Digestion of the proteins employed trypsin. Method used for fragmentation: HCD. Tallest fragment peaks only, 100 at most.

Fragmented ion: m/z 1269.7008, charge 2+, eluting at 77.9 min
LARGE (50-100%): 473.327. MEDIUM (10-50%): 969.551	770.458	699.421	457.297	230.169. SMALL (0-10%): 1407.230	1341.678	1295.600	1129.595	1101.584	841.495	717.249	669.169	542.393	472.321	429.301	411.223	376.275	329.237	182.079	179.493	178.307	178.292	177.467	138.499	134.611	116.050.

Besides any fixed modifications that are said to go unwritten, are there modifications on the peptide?
Yes, this peptide carries a TMT 6/10/11-plex tag on the N-terminus, carbamidomethylation on C8 and a TMT 6/10/11-plex tag on K19.

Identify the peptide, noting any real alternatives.
(tmt)-VQIEAAQC(cam)PDVVVAQIDPK(tmt)
How sure: 0.99

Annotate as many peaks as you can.
230.169 whole tag; 329.237 b_1; 376.275 y_1; 411.223 internal PDVV; 429.301 a_2; 457.297 b_2; 473.327 y_2; 699.421 b_4; 770.458 b_5; 841.495 b_6; 969.551 b_7; 1101.584 a_8; 1129.595 b_8

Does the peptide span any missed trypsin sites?
No missed cleavages.

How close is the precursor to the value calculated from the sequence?
The theoretical value, m/z 1269.7037, yields a relative error of -2.3 ppm.